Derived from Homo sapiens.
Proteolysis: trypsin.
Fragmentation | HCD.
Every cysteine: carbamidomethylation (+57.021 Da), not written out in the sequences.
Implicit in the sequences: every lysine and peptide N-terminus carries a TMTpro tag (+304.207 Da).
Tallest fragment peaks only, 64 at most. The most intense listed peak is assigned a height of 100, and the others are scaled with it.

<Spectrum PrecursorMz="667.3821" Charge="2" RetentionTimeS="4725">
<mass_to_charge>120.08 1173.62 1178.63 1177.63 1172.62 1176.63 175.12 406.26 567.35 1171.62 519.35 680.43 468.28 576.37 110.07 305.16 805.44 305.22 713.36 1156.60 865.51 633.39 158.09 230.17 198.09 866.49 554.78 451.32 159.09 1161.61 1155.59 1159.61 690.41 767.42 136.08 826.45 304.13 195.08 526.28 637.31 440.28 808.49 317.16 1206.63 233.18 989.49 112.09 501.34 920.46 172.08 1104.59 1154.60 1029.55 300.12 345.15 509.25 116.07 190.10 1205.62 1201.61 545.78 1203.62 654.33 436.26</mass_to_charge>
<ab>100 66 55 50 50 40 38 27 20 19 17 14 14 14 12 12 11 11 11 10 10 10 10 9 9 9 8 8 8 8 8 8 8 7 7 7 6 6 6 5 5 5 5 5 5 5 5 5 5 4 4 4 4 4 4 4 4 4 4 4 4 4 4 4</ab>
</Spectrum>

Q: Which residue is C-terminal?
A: Arginine (R)

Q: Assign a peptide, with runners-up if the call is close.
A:
* YVLQGFFR	high, 99%

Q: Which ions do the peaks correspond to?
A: immonium R-NH3 (112.09), immonium F (120.08), immonium Y (136.08), y1-NH3 (158.09), y1 (175.12), y2-NH3 (305.16), cleaved tag (305.22), a1 (440.28), b1 (468.28), y4-NH3 (509.25), y4 (526.28), b2 (567.35), y5-NH3 (637.31), y5 (654.33), b3 (680.43), y6 (767.42), b4 (808.49), b5 (865.51), y7 (866.49)

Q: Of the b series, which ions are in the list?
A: b1, b2, b3, b4 and b5.

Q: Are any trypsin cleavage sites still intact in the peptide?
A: None were missed.